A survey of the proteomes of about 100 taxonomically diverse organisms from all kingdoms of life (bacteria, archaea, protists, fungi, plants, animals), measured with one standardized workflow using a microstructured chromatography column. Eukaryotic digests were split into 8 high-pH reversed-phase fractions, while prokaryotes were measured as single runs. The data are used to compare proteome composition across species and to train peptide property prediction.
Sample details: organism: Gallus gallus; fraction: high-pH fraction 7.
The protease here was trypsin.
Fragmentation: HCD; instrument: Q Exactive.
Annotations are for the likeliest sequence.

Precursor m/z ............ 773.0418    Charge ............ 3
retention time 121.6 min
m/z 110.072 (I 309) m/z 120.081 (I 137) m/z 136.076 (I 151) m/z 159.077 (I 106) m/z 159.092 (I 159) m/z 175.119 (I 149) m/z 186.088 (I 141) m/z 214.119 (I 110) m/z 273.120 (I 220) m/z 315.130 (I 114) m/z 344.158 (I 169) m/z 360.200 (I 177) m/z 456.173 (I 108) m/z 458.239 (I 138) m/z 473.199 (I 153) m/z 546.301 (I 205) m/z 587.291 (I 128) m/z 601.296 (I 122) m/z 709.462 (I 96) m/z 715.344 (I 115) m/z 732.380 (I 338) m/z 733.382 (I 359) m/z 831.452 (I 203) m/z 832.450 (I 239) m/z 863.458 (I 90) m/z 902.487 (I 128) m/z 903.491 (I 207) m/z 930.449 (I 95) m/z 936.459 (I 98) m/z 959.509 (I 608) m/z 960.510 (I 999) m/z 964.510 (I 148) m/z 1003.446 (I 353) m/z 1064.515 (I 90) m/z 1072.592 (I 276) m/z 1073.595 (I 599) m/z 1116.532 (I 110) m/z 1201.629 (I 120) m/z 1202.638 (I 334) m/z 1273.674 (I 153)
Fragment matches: 175.119 y1; 458.239 y4; 715.344 y7; 1003.446 y11; 1116.532 y12; 936.459 b8; 1064.515 b9; 601.296 b10^2; 930.449 b18^2; 344.158 y3-NH3; 110.072 H immonium; 159.092 W immonium
Peptide candidates:
#1 AAWEHLLDQHLGGSSGAEPGER, 90%
Chemical formula: C99H149N31O34
Theoretical neutral mass: 2316.0883 Da
Explained intensity: 22%
Protein: RNA helicase (DHX34, A0A8V0XZB8)
Organism: Gallus gallus
Precursor neutral mass: 2316.104 Da
Order not shown by the fragments: A1-D8, G12-S15, G16-E18, P19-E21
Likely interfering peptide: SANAELGAVWSVGQR, charge 2, m/z 772.89; its peaks: 159.077 b2; 273.120 b3; 360.200 y3; 473.199 b5; 546.301 y5; 732.380 y6; 831.452 y7; 902.487 y8; 959.509 y9; 1072.592 y10; 1201.629 y11